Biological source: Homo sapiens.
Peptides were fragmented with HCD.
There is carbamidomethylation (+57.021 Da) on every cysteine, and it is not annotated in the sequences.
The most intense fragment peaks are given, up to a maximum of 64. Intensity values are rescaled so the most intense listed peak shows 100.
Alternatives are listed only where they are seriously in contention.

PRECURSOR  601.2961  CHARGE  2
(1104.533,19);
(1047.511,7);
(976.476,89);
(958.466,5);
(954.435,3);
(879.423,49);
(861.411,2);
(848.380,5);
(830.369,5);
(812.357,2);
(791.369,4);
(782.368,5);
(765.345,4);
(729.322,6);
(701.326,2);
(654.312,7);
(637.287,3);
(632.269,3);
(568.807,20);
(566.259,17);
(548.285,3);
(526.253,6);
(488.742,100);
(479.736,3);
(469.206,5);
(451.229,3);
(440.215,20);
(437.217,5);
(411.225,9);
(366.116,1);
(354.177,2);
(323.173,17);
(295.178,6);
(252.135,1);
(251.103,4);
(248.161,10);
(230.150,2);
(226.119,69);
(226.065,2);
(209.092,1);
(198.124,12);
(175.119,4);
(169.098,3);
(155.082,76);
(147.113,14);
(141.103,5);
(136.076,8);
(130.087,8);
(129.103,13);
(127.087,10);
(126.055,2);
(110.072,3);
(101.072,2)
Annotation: y1 = 147.113, y2 = 248.161, y3 = 411.225, y4 = 526.253, y5 = 654.312, y6 = 782.368, y7 = 879.423, y7(2+) = 440.215, y8 = 976.476, y8(2+) = 488.742, y9 = 1047.511, y10 = 1104.533, b2 = 155.082, b3 = 226.119, b4 = 323.173, b6 = 548.285, b8 = 791.369, b9 = 954.435, y1-H2O = 129.103, y1-NH3 = 130.087, y2-H2O = 230.150, y5-NH3 = 637.287, y6-NH3 = 765.345, y7-H2O = 861.411, y8-H2O = 958.466, y8-H2O(2+) = 479.736, a2 = 127.087, a3 = 198.124, a4 = 295.178, internal-AP-CO = 141.103, internal-AP = 169.098, internal-PQQ = 354.177, internal-PPQQ = 451.229, internal-PQQD = 469.206, internal-PPQQD = 566.259, internal-PQQDY = 632.269, internal-PPQQDY = 729.322, immonium Q = 101.072, immonium Y = 136.076
Proposed sequence: PGAPPQQDYTK
Assignment confidence: firm, 99%
Calculated monoisotopic mass: 1200.5775 Da
Precursor mass error: +0.1 ppm
Taxon: Homo sapiens
Neutral mass: 1200.578 Da